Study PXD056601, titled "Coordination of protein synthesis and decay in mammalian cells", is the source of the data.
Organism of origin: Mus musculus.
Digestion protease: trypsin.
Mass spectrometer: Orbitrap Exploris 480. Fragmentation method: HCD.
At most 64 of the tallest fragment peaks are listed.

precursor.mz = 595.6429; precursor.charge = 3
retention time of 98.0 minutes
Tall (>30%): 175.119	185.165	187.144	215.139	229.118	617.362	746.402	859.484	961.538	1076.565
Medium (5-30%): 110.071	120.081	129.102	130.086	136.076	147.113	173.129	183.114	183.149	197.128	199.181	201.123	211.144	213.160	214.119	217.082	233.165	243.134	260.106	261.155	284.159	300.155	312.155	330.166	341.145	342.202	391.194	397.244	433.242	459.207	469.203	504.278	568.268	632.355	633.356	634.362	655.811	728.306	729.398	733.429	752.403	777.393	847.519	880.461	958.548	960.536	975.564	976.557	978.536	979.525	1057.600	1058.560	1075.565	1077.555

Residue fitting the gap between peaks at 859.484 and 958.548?
Delta = 99.064; match: valine (V) (residue mass 99.068).

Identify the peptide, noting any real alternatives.
MQPDQQVVINC(cam)AIIR, 99%

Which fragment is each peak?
{"y6": 746.402, "y1": 175.119, "y7": 859.484, "y8": 958.548, "b2": 260.106, "b6": 728.306, "y5": 632.355}
Further peaks fit a co-eluting peptide: IDTIEIITDR [z=2] - b2 229.118, b3 330.166, y3 391.194, y4 504.278, y5 617.362, y8 960.536, y9 1075.565